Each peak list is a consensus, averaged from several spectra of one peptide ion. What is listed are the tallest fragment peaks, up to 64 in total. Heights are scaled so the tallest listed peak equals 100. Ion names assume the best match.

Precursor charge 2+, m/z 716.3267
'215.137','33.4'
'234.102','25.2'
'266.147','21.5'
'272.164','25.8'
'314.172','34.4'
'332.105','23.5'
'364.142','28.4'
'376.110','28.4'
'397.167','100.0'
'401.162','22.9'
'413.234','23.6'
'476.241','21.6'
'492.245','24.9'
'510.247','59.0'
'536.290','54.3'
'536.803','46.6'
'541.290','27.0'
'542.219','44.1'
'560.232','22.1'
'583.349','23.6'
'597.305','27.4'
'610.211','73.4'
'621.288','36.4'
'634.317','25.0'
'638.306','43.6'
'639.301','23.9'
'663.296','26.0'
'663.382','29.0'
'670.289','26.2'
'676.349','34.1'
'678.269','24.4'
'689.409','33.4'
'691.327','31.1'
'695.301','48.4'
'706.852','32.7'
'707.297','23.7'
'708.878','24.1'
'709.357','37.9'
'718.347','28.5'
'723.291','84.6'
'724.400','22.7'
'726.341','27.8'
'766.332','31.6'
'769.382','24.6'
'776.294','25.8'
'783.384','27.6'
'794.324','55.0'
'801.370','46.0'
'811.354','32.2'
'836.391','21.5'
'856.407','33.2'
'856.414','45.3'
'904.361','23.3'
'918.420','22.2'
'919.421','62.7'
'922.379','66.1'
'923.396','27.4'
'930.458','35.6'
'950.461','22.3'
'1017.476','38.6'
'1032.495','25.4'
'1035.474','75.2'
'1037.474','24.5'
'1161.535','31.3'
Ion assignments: 234.102 y2, 364.142 b3, 376.110 internal EMD, 397.167 y3, 476.241 internal AQLY, 492.245 y4-H2O, 510.247 y4, 610.211 b5, 621.288 y5-NH3, 638.306 y5, 639.301 y5 M+1, 691.327 y6-H2O, 695.301 a6, 707.297 prec-H2O++, 709.357 y6, 723.291 b6, 766.332 a7, 794.324 b7, 904.361 b8-H2O, 919.421 y8-H2O, 922.379 b8, 923.396 b8 M+1, 1017.476 b9-H2O, 1035.474 b9
Suggested sequence: AYEMDLAQLYSQ
ID confidence: very strong, 99%
Theoretical neutral mass: 1430.6388 Da
Residues whose order the peaks leave open: A1-E3, M4-D5, S11-Q12

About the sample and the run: In terms of species, the sample is from Zea mays. Precursors were fragmented using CID.